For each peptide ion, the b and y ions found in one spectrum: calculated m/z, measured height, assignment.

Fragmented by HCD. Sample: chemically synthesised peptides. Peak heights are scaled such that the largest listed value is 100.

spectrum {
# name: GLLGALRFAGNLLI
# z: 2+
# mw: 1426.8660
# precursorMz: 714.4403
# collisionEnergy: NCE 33
m/z;abundance (%);label
132.102;21;y1
171.113;27;b2
245.186;60;y2
284.197;19;b3
341.218;10;b4
341.224;10;b7^2
450.277;2;b9^2
525.340;4;b6
535.809;13;b11^2
592.351;16;b12^2
681.441;14;b7
828.509;6;b8
903.541;6;y8
956.568;13;b10
1016.625;8;y9
1070.611;100;b11
1087.662;3;y10
1144.684;20;y11
1183.695;68;b12
1257.768;5;y12
1296.779;7;b13
}

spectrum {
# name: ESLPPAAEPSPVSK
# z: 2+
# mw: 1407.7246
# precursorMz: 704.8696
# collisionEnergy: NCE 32
m/z;abundance (%);label
147.113;2;y1
217.082;3;b2
234.145;8;y2
330.166;1;b3
333.213;1;y3
427.219;1;b4
430.266;5;y4
443.237;1;y9^2
491.764;14;y10^2
517.298;1;y5
524.271;1;b5
540.290;100;y11^2
595.309;1;b6
596.832;1;y12^2
614.351;12;y6
666.346;1;b7
743.393;2;y7
795.388;1;b8
814.430;4;y8
885.468;4;y9
982.520;14;y10
1079.573;12;y11
1192.657;1;y12
}

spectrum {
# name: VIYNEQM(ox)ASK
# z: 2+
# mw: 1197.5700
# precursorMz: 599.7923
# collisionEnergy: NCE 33
m/z;abundance (%);label
147.113;11;y1
213.160;47;b2
234.145;14;y2
305.182;12;y3
376.223;2;b3
412.184;2;y7^2
452.217;20;y4
493.716;7;y8^2
580.276;17;y5
709.319;28;y6
823.361;56;y7
986.425;100;y8
1099.509;7;y9
}

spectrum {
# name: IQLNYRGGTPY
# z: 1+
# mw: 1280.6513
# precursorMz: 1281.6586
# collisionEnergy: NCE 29
m/z;abundance (%);label
242.150;31;b2
279.134;17;y2
355.234;12;b3
380.182;2;y3
469.277;21;b4
650.326;15;y6
788.441;100;b6
813.389;22;y7
845.463;18;b7
902.484;12;b8
927.432;10;y8
1003.532;42;b9
1040.516;10;y9
1100.585;13;b10
1168.575;6;y10
}

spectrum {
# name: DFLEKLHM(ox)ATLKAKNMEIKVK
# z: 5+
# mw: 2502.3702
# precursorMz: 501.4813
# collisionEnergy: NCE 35
m/z;abundance (%);label
147.113;100;y1
244.184;10;y4^2
246.181;26;y2
263.103;42;b2
374.225;3;y6^2
374.276;17;y3
376.187;6;b3
431.247;5;y7^2
442.237;4;b7^2
487.360;19;y4
491.966;3;y13^3
495.294;15;y8^2
530.813;16;y9^2
540.977;4;y14^3
548.304;11;b14^3
586.664;17;y15^3
594.860;14;y10^2
616.403;9;y5
624.358;15;y16^3
667.057;19;y17^3
701.926;7;y12^2
710.071;13;y18^3
737.445;9;y13^2
747.443;8;y6
861.486;8;y7
}

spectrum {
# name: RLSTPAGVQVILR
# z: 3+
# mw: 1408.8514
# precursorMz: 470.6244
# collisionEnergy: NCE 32
m/z;abundance (%);label
175.119;19;y1
201.147;2;y3^2
250.681;1;y4^2
270.192;1;b2
278.166;7;b5^2
288.203;14;y2
313.685;4;b6^2
314.711;1;y5^2
342.195;11;b7^2
357.224;2;b3
364.245;1;y6^2
391.730;4;b8^2
401.287;33;y3
455.759;1;b9^2
458.272;37;b4
476.801;1;y9^2
500.355;50;y4
505.293;1;b10^2
626.362;15;b6
628.414;74;y5
683.383;100;b7
727.482;4;y6
782.452;16;b8
784.504;18;y7
855.541;5;y8
910.510;7;b9
952.594;1;y9
1009.579;1;b10
}

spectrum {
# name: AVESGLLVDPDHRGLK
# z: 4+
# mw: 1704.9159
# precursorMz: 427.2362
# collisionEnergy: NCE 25
m/z;abundance (%);label
147.113;55;y1
159.113;6;y3^2
171.113;14;b2
260.197;18;y2
274.824;3;y7^3
305.693;11;y5^2
346.189;5;y9^3
383.884;7;y10^3
387.187;4;b4
411.733;100;y7^2
444.209;8;b5
469.246;58;y8^2
518.780;78;y9^2
557.293;22;b6
575.322;58;y10^2
610.378;9;y5
660.375;8;y12^2
670.377;8;b7
703.891;7;y13^2
822.458;9;y7
937.485;3;y8
}

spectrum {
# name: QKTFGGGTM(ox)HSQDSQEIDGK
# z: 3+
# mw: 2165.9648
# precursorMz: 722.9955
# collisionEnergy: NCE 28
m/z;abundance (%);label
147.113;3;y1
204.134;35;y2
257.161;8;b2
319.161;19;y3
358.208;9;b3
432.245;6;y4
561.288;5;y5
574.761;2;b11^2
622.281;10;y11^2
689.346;1;y6
746.323;2;y13^2
774.833;5;y14^2
776.378;10;y7
777.389;5;b8
803.344;14;y15^2
803.849;13;b15^2
831.855;50;y16^2
868.371;4;b16^2
891.405;12;y8
905.389;39;y17^2
924.424;15;b9
924.913;9;b17^2
955.913;100;y18^2
982.426;7;b18^2
1010.937;2;b19^2
1019.464;8;y9
1106.496;14;y10
1243.555;2;y11
}

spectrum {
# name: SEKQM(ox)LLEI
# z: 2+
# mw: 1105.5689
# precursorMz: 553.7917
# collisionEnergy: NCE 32
m/z;abundance (%);label
132.102;67;y1
217.082;21;b2
261.145;16;y2
310.639;46;b5^2
345.177;9;b3
367.181;36;b6^2
423.723;4;b7^2
473.235;19;b4
620.271;61;b5
733.355;100;b6
846.439;34;b7
890.502;13;y7
975.482;14;b8
}

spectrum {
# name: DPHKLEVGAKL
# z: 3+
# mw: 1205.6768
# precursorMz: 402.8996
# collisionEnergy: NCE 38
m/z;abundance (%);label
132.102;57;y1
194.631;1;y4^2
213.087;9;b2
260.197;100;y2
331.234;15;y3
350.146;23;b3
360.687;1;b6^2
365.229;4;y7^2
388.255;72;y4
474.251;11;b9^2
478.241;2;b4
487.324;23;y5
497.806;9;y9^2
591.325;6;b5
616.366;18;y6
720.367;3;b6
729.451;6;y7
857.545;4;y8
}

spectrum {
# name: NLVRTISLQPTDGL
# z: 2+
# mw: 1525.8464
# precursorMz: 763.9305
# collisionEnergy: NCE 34
m/z;abundance (%);label
132.102;5;y1
189.123;7;y2
228.134;7;b2
304.150;8;y3
327.203;4;b3
392.737;1;b7^2
405.198;9;y4
483.304;6;b4
502.251;74;y5
561.835;1;b10^2
584.352;4;b5
630.309;3;y6
697.436;10;b6
784.468;13;b7
897.552;27;b8
1025.610;100;b9
1200.658;2;y11
1223.711;3;b11
1299.727;2;y12
1338.738;2;b12
1395.759;1;b13
}